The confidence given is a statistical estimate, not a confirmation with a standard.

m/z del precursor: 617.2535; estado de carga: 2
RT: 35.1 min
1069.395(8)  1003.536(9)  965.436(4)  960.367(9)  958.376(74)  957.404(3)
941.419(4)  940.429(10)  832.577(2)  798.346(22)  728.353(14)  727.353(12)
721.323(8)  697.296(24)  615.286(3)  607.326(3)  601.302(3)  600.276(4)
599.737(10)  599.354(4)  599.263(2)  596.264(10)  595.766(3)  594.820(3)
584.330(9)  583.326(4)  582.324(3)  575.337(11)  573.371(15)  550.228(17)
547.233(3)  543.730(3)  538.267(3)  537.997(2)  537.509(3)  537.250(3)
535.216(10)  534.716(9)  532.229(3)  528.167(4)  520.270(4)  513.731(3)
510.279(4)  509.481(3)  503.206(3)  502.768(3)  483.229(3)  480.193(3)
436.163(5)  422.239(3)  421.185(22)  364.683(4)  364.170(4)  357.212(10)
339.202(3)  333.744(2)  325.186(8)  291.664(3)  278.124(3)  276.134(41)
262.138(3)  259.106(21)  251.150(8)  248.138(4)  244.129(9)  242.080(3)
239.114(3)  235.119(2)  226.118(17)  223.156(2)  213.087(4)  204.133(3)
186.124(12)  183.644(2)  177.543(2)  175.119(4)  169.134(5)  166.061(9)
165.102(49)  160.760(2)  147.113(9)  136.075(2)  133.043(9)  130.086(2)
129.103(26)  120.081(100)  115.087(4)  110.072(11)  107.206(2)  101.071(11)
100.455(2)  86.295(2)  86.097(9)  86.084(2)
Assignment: FQC(+57.02)TFEGC(+57.02)GK [very strong, 99%]
Mods: carbamidomethylation on C3 and carbamidomethylation on C8 | Theoretical neutral mass: 1232.4954 Da | Precursor mass error: -2.4 ppm | Matched intensity: 52% | Backbone bonds with an ion: 8 of 9 | Observed mass: 1232.492 Da
Matched peaks:
mz,ion
101.071,imm(Q)
120.081,imm(F)
129.103,y1-H2O
130.086,y1-NH3
133.043,imm(C(cam))
147.113,y1
186.124,y2-H2O
204.133,y2
248.138,a2
259.106,b2-NH3
276.134,b2
364.170,y3
421.185,y4
436.163,b3
534.716,y9-H2O^2
535.216,y9-H2O^2 iso1
550.228,y5
697.296,y6
798.346,y7
958.376,y8
1069.395,b9-H2O

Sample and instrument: This one is from Homo sapiens. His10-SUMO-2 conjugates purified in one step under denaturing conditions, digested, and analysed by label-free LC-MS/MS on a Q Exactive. Recorded for this sample: strain: U2OS; extract: His10-SUMO-2 conjugate purification (denaturing). Fragmentation method: HCD.